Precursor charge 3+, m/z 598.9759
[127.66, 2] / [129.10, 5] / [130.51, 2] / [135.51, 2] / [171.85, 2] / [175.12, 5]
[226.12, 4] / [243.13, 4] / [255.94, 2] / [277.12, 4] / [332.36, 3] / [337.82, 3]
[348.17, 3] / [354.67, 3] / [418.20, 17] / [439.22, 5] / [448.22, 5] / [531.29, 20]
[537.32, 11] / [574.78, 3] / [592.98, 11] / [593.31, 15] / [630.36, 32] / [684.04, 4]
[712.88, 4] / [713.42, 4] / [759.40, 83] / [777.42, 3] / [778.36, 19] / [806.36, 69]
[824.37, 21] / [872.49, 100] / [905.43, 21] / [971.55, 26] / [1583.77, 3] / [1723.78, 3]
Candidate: ENKWEHVIEVINER (confidence 99%)
Mods: none
Chemical formula: C79H123N23O25
Theoretical neutral mass: 1793.9060 Da
Mass error: -0.1 ppm
Intensity explained: 82%
Cleavages seen: 7 of 13
Protein match: type I protein arginine methyltransferase (LOC113504193, A0A7E5WP84)
Position in protein: 93-106
Observed mass: 1793.906 Da
Residues the ladder does not order: E1-H6, N12-E13
Assignments: 175.12 -> y1; 243.13 -> int. IE; 418.20 -> y3; 531.29 -> y4; 574.78 -> b9-NH3 2+; 592.98 -> prec-H2O 3+; 593.31 -> prec-NH3 3+; 630.36 -> y5; 759.40 -> y6; 806.36 -> b6-H2O; 824.37 -> b6; 872.49 -> y7; 905.43 -> b7-H2O; 971.55 -> y8

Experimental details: The study's record names Spodoptera frugiperda and Trichoplusia ni. Proteolysis: trypsin. These are deconvoluted peaks, so an ion of higher charge, the precursor included, can appear at its 1+ m/z.